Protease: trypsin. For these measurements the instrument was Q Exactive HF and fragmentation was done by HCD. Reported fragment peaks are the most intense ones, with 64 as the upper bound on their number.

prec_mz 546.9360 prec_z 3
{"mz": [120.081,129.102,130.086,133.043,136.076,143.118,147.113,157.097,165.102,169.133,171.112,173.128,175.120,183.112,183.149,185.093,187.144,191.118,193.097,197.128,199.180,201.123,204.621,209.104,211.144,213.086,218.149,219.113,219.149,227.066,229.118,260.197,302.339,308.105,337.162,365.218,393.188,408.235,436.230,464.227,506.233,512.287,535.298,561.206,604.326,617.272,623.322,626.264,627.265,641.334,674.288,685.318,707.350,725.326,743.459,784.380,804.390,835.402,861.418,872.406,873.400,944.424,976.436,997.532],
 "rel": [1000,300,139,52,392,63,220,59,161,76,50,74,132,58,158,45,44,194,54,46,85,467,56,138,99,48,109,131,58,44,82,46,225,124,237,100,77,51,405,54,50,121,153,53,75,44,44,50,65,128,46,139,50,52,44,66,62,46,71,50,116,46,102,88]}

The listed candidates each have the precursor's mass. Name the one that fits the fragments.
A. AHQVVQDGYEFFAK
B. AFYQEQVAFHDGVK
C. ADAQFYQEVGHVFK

A (AHQVVQDGYEFFAK). Match counts for b and y ions: 15 for A, 3 for B and 3 for C.

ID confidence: 0.99
Fragment matches: immonium F (120.081); y1-H2O (129.102); y1-NH3 (130.086); immonium Y (136.076); y1 (147.113); y3²⁺ (183.112); internal FA-CO (191.118); y2-NH3 (201.123); b2 (209.104); y2 (218.149); internal FA (219.113); b3 (337.162); y3 (365.218); a4 (408.235); b4 (436.230); y4 (512.287); b5 (535.298); y5-H2O (623.322); y5 (641.334); y13²⁺ (784.380); y6 (804.390); b8 (835.402); y7 (861.418); y8 (976.436)